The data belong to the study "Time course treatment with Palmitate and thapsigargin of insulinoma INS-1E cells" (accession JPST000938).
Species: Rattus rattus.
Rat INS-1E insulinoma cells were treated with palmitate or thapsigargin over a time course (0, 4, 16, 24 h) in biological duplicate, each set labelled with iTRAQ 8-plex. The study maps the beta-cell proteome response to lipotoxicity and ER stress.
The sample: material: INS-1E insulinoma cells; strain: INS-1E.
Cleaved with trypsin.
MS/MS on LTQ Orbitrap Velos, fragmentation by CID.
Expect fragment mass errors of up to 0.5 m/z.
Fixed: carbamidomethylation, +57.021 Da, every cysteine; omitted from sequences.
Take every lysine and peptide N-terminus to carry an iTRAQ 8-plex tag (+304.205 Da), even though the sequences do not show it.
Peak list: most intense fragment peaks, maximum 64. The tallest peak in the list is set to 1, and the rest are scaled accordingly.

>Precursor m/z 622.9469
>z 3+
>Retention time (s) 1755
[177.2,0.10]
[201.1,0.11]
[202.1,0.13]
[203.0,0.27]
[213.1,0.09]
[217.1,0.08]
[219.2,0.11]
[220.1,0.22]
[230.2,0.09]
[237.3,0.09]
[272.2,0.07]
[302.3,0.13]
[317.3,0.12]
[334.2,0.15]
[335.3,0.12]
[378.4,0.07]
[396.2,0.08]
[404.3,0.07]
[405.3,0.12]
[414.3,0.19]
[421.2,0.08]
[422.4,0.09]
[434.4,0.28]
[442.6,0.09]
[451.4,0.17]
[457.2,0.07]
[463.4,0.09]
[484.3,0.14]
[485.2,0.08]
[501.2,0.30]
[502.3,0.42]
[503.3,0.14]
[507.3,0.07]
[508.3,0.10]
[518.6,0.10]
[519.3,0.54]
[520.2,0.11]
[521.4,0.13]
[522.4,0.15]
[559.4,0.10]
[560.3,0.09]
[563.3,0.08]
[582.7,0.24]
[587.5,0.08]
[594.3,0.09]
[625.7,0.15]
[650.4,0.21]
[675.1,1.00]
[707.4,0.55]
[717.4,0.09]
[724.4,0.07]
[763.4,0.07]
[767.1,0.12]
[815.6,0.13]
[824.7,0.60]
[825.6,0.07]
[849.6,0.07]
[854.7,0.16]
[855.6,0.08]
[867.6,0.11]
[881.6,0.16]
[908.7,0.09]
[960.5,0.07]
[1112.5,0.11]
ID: ESEGFEEHVPSDNS, probability 99%
PTMs: only the fixed ones | Molecular formula: C71[13C]7H115N20[15N]O32 | Monoisotopic mass: 1865.8222 Da | Backbone bonds with an ion: 11 of 13 | Measured neutral mass: 1865.819 Da
Labelled peaks: y2-H2O 202.1 | y2 220.1 | y7++ 378.4 | y4-H2O 404.3 | b1 434.4 | y8++ 442.6 | y5-NH3 502.3 | y9++ 507.3 | y5 519.3 | y5 isotope 520.2 | b2 521.4 | b3 650.4 | b9++ 675.1 | b4 707.4 | y13++ 717.4 | b11++ 767.1 | b12-H2O++ 815.6 | b12++ 824.7 | b13++ 881.6 | b7 1112.5